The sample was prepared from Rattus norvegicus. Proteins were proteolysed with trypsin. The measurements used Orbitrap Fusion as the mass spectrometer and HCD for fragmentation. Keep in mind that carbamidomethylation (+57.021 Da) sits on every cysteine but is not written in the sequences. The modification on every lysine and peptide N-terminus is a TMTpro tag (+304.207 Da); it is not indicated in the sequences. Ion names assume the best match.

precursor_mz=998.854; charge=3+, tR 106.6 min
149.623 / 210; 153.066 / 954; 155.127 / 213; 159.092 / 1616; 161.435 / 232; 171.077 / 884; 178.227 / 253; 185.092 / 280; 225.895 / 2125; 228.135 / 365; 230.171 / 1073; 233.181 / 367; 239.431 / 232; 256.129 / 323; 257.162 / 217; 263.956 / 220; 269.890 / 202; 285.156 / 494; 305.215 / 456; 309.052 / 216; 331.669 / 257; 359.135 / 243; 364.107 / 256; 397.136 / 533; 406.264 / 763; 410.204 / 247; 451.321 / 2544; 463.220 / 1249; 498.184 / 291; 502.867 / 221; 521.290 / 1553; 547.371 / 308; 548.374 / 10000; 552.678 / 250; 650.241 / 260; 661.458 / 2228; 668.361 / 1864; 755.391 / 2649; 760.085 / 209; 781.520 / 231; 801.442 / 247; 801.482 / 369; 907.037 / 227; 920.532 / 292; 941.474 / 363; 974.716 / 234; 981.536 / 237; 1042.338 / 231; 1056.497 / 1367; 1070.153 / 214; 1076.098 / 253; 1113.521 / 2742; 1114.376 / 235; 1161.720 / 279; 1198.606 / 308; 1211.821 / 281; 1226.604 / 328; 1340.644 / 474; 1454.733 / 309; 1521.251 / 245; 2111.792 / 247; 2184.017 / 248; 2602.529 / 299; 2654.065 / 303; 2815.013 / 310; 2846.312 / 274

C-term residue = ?
Residue: lysine (K).

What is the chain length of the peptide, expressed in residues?
Length: 21 residues.

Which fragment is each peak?
451.321 → y1 +K
548.374 → y2 +P
661.458 → y3 +L
406.264 → b1 +T
521.290 → b2 +D
668.361 → b3 +F
755.391 → b4 +S
941.474 → b5 +W
1056.497 → b6 +D
1113.521 → b7 +G
1226.604 → b8 +I
1340.644 → b9 +N
1198.606 → a8
228.135 → internal IN
285.156 → internal GIN
359.135 → internal WDG
159.092 → imm W
305.215 → whole tag

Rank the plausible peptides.
1. TDFSWDGINLSM(ox)EDTTSILPK | high

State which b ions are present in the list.
b1, b2, b3, b4, b5, b6, b7, b8 and b9.

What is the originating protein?
Protein FAM131B (Fam131b, Q568Z1), residues 22 to 42.